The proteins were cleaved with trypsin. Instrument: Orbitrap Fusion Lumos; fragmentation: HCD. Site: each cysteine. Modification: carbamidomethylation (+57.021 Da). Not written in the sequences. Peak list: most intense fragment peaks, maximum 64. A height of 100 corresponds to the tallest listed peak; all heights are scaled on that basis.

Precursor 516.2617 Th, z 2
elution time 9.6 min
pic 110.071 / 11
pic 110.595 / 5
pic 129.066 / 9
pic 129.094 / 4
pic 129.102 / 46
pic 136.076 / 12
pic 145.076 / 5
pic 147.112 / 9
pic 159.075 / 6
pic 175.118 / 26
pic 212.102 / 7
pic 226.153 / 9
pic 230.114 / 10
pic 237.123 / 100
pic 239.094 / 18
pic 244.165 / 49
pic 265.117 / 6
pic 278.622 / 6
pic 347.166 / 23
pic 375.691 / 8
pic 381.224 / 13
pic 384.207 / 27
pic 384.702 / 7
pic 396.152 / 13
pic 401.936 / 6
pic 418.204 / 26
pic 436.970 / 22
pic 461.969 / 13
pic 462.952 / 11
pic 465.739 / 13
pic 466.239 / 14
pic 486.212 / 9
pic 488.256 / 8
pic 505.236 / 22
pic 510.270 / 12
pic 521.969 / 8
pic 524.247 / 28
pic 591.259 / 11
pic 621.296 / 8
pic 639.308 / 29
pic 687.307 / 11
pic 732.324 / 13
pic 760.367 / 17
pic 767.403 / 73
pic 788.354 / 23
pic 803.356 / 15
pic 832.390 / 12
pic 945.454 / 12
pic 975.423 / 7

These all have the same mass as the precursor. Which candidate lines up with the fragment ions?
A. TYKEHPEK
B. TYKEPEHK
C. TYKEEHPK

C
How many b and y ions does each candidate match? 7 for A, 7 for B and 10 for C.

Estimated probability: 0.99
Labelled peaks:
a2: 237.123
y6: 767.403
y2: 244.165
y1-18: 129.102
y5: 639.308
int KEEH: 524.247
y6^2: 384.207
b6: 788.354
y7^2 M+1: 466.239
y7^2: 465.739
int EEH: 396.152
y3: 381.224
Y immonium: 136.076
y4: 510.270
H immonium: 110.071
y1: 147.112
y2-18: 226.153
y6-17^2: 375.691
y5-18: 621.296
b2: 265.117